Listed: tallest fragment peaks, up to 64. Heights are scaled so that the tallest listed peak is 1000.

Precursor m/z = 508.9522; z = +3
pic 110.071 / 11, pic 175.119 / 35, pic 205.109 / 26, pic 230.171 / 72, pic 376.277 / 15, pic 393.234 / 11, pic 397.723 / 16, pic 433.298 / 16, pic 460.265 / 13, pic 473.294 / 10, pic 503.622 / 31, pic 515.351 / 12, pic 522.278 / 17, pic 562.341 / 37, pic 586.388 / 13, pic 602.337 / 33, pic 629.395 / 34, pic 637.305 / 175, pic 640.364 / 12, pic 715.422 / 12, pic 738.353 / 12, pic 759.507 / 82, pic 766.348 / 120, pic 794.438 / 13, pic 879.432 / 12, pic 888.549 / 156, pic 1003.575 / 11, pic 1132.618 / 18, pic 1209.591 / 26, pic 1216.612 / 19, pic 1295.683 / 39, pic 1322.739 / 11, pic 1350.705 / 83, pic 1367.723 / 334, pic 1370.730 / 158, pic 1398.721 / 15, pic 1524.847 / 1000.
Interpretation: [+229.1629]-YEDEINK[+229.1629]R (very high)
Modifications: a TMT 6/10/11-plex tag on the N-terminus and a TMT 6/10/11-plex tag on K7; Formula: C61[13C]8H111N15[15N]2O21; Monoisotopic mass: 1523.8350 Da; Precursor error: -0.1 ppm; Share of listed intensity explained: 65%; Bond coverage: 6 of 7; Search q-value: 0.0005; Observed mass: 1523.835 Da
Peak identities: 175.119: y1; 230.171: tag ion; 393.234: b1; 515.351: y2-NH3; 522.278: b2; 629.395: y3-NH3; 637.305: b3; 738.353: a4; 759.507: y4; 766.348: b4; 879.432: b5; 888.549: y5; 1003.575: y6; 1132.618: y7; 1524.847: precursor

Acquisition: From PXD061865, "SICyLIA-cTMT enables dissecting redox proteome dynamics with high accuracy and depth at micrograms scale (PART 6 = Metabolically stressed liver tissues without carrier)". The sample under study is from Mus musculus. The sample was digested using trypsin. The data come from Orbitrap Fusion Lumos. Processing: isotope clusters collapsed and converted to charge 1; other peaks left as measured.